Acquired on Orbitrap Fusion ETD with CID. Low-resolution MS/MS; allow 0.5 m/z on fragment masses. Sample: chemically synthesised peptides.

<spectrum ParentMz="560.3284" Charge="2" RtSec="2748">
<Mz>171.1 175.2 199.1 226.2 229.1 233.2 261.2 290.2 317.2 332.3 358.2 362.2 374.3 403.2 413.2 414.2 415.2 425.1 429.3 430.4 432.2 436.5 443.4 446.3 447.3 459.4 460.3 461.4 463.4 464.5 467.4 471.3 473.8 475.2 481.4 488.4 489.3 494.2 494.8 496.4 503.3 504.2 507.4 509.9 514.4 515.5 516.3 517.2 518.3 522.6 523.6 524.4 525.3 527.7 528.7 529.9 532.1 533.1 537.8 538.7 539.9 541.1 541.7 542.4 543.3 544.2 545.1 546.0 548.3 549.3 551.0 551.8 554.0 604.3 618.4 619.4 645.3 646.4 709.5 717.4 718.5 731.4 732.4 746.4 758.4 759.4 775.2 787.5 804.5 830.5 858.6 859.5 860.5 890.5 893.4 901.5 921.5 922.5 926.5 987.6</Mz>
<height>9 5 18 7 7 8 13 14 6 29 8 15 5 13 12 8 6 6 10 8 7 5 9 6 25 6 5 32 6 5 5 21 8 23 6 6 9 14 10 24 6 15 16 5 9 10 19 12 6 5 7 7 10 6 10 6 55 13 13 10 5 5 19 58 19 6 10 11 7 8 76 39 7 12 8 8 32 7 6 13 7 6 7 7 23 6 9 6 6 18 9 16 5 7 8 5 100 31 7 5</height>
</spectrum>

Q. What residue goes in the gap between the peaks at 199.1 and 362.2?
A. Difference 163.1, in line with tyrosine (Y) (residue mass 163.1).

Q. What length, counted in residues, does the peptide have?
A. 9 residues long.

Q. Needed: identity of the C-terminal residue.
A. Arginine, i.e. R.

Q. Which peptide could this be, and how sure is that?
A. VVYIEILDR - 0.99

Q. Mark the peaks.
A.
ion	m/z
a2	171.1
y1	175.2
b2	199.1
y2	290.2
b3	362.2
y3	403.2
a4	447.3
y7++	461.4
b4	475.2
y4	516.3
precursor-H2O++	551.0
b5	604.3
y5	645.3
y5 isotope	646.4
b6	717.4
b6 isotope	718.5
y6	758.4
y6 isotope	759.4
b7	830.5
y7	921.5
y7 isotope	922.5